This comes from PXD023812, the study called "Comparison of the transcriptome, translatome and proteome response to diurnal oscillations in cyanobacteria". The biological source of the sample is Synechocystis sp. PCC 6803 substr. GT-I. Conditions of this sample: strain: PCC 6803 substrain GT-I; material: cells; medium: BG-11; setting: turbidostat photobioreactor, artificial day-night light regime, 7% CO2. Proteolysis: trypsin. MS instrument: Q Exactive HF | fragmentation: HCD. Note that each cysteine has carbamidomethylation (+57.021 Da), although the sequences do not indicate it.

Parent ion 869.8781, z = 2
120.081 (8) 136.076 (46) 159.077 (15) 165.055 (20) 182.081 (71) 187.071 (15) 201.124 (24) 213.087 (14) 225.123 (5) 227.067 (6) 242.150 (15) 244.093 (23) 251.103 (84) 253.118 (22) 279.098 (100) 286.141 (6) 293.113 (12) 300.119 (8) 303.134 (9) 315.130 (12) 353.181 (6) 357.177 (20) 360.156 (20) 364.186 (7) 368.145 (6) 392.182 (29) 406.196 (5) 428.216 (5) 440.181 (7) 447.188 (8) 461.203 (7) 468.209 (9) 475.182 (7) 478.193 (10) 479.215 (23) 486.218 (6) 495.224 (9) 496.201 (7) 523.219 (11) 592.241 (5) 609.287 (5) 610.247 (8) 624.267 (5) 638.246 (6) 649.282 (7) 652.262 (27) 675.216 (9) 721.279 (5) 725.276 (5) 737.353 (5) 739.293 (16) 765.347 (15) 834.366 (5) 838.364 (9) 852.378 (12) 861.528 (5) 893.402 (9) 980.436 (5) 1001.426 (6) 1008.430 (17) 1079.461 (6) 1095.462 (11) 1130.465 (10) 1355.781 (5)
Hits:
* DYISPDFYELQDAY (0.99)
PTMs: none | Error: +0.4 ppm | Share of listed intensity explained: 76% | Bonds covered: 10 of 13 | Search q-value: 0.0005 | Measured neutral mass: 1737.742 Da | Order taken from the database: D1-Y2, P5-F7
Annotation:
120.081 (8)[imm(F)] 136.076 (46)[imm(Y)] 159.077 (15)[int(DA-CO)] 165.055 (20)[?] 182.081 (71)[y1] 187.071 (15)[int(DA)] 201.124 (24)[int(IS)] 213.087 (14)[int(PD)] 225.123 (5)[?] 227.067 (6)[?] 242.150 (15)[int(LQ)] 244.093 (23)[int(QD)] 251.103 (84)[a2] 253.118 (22)[y2] 279.098 (100)[b2] 286.141 (6)[?] 293.113 (12)[int(YE)] 300.119 (8)[int(SPD)] 303.134 (9)[?] 315.130 (12)[int(QDA)] 353.181 (6)[?] 357.177 (20)[int(LQD)] 360.156 (20)[int(PDF)] 364.186 (7)[a3] 368.145 (6)[y3] 392.182 (29)[b3] 406.196 (5)[int(YEL)] 428.216 (5)[int(LQDA)] 440.181 (7)[int(FYE)] 447.188 (8)[int(SPDF)] 461.203 (7)[b4-H2O] 468.209 (9)[?] 475.182 (7)[?] 478.193 (10)[y4-H2O] 479.215 (23)[b4] 486.218 (6)[int(ELQD)] 495.224 (9)[?] 496.201 (7)[y4] 523.219 (11)[int(PDFY)] 592.241 (5)[?] 609.287 (5)[y5] 610.247 (8)[?] 624.267 (5)[?] 638.246 (6)[?] 649.282 (7)[?] 652.262 (27)[int(PDFYE)] 675.216 (9)[?] 721.279 (5)[?] 725.276 (5)[?] 737.353 (5)[?] 739.293 (16)[?] 765.347 (15)[int(PDFYEL)] 834.366 (5)[?] 838.364 (9)[b7] 852.378 (12)[?] 861.528 (5)[?] 893.402 (9)[?] 980.436 (5)[?] 1001.426 (6)[b8] 1008.430 (17)[?] 1079.461 (6)[?] 1095.462 (11)[?] 1130.465 (10)[b9] 1355.781 (5)[?]